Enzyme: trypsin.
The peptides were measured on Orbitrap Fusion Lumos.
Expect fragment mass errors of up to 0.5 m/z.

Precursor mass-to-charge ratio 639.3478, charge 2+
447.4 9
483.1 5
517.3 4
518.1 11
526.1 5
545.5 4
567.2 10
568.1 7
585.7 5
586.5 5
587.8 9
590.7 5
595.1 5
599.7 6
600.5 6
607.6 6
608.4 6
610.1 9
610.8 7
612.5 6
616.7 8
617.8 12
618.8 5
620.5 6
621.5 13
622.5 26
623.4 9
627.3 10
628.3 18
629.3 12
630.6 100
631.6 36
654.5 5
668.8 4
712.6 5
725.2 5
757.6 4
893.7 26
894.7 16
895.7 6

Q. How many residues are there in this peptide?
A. 13 residues long.

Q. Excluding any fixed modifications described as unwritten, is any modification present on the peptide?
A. Nope.

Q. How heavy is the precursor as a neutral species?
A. (m/z − 1.00728) × 2 = 1276.681 Da.

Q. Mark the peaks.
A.
m/z 567.2: y5+
m/z 893.7: y9+
m/z 447.4: y9++
m/z 630.6: precursor-H2O++
m/z 894.7: y9+ isotope

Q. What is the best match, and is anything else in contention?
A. ELAAPAASPPTPR - near certain, 98%

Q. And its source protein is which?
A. UDP-N-acetylglucosamine--dolichyl-phosphate N-acetylglucosaminephosphotransferase (SELMODRAFT_171816, D8RIT9), residues 18 to 30.